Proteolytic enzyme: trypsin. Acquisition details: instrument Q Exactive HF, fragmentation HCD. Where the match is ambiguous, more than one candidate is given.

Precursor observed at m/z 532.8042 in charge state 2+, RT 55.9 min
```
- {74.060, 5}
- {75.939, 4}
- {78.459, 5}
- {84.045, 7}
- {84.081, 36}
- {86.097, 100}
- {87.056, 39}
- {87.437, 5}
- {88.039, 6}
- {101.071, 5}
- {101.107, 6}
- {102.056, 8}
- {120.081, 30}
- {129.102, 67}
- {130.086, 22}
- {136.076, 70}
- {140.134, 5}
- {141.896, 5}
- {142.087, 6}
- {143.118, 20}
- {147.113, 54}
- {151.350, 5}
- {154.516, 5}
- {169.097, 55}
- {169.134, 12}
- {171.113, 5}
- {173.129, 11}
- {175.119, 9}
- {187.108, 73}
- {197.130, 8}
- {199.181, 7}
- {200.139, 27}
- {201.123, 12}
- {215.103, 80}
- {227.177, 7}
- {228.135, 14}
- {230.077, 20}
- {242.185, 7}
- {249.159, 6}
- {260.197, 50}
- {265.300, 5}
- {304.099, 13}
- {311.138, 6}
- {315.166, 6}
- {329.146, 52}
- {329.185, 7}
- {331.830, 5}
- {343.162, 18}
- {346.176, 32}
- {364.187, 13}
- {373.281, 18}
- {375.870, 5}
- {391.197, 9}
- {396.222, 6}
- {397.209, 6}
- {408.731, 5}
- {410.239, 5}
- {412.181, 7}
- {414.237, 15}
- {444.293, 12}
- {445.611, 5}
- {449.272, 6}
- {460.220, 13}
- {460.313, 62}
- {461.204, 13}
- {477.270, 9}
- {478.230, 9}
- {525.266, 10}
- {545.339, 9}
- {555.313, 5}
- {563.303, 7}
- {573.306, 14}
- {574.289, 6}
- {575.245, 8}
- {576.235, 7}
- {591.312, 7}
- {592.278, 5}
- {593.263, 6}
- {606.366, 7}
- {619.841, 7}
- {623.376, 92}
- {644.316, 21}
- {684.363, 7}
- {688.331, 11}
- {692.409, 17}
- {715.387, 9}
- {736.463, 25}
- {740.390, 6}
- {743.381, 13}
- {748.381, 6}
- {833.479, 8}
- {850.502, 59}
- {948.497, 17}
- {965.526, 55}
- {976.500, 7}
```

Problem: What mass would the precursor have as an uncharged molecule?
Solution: The neutral mass is 1063.594 Da, from (m/z − 1.00728) × 2.

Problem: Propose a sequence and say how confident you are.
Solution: VDNLYSILK, probability 99%

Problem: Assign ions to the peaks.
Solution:
m/z 147.113: y1
m/z 260.197: y2
m/z 373.281: y3
m/z 460.313: y4
m/z 623.376: y5
m/z 736.463: y6
m/z 850.502: y7
m/z 965.526: y8
m/z 215.103: b2
m/z 329.146: b3
m/z 129.102: y1-H2O
m/z 130.086: y1-NH3
m/z 242.185: y2-H2O
m/z 833.479: y7-NH3
m/z 948.497: y8-NH3
m/z 311.138: b3-H2O
m/z 187.108: a2
m/z 173.129: int SI-CO
m/z 199.181: int IL-CO
m/z 200.139: int NL-CO
m/z 201.123: int SI
m/z 227.177: int IL
m/z 228.135: int NL
m/z 230.077: int DN
m/z 343.162: int DNL
m/z 346.176: int LYS-H2O
m/z 364.187: int LYS
m/z 391.197: int NLY
m/z 477.270: int LYSI
m/z 478.230: int NLYS
m/z 84.081: imm K-NH3
m/z 86.097: imm L/I
m/z 87.056: imm N
m/z 88.039: imm D
m/z 101.107: imm K
m/z 136.076: imm Y

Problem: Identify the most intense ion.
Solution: At m/z 86.097: imm L/I, corresponding to the immonium ion of leucine or isoleucine.